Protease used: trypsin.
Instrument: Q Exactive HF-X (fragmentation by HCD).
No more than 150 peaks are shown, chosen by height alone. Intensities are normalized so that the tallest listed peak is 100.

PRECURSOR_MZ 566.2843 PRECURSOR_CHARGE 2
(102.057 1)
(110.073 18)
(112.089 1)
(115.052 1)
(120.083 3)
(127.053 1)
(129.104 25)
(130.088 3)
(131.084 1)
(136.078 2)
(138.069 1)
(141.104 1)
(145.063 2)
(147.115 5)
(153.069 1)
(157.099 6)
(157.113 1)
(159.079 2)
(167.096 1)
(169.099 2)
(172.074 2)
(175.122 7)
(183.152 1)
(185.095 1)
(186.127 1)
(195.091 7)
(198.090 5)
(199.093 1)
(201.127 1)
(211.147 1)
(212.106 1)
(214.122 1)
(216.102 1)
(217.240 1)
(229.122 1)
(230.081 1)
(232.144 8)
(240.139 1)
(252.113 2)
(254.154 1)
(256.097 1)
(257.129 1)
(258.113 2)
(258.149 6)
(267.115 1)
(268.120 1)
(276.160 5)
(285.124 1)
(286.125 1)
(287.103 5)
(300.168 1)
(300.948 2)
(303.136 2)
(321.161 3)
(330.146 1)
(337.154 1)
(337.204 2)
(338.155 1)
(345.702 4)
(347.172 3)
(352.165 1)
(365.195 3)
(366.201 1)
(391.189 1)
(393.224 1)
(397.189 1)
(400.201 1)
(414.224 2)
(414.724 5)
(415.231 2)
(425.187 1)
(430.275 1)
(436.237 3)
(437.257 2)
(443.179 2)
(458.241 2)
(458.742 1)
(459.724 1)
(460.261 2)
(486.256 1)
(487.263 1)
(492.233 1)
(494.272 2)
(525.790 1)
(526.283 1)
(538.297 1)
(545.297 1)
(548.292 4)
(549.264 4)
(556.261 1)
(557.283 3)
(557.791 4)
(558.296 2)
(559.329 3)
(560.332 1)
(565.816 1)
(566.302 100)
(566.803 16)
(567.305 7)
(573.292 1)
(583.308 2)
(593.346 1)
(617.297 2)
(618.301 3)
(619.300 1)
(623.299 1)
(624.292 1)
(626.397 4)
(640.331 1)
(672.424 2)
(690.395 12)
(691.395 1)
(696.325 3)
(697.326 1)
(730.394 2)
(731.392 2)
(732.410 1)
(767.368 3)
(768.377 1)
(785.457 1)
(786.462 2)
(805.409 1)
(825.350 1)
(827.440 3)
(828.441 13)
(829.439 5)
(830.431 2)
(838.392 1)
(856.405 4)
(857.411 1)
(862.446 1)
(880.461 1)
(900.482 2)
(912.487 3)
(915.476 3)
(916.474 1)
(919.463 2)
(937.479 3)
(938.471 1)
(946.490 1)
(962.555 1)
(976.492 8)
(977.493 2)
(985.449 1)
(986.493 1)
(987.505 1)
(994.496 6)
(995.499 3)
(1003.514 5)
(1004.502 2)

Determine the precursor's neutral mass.
1130.554 Da. Working: subtract the proton mass 1.00728 from the m/z, then multiply by 2.

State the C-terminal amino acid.
Lysine, K.

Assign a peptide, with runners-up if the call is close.
HGGIAFGTDEK
Confidence: 99%

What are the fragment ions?
129.10,y1-H2O
110.07,imm. H
976.49,y10-H2O
195.09,b2
994.50,y10
258.15,y2-H2O
147.12,y1
276.16,y2
549.26,y5
856.41,b9
557.28,parent-H2O 2+
436.24,b5
130.09,y1-NH3
365.20,b4
767.37,y7
995.50,y10 13C
696.33,y6
120.08,imm. F
937.48,y9
252.11,b3
337.20,a4
919.46,y9-H2O
583.31,b6
977.49,y10-H2O 13C
985.45,b10
391.19,y3
857.41,b9 13C
492.23,y4
862.45,y8-H2O
768.38,y7 13C
167.10,a2
640.33,b7
102.06,imm. E
838.39,b9-H2O
366.20,b4 13C
697.33,y6 13C
880.46,y8
Likely interfering peptide: GVGGGDPVTM(ox)VK, charge 2, m/z 566.79; its peaks: b2 157.10, b3 214.12, y3 393.22, y4 494.27, y5 593.35, y6 690.40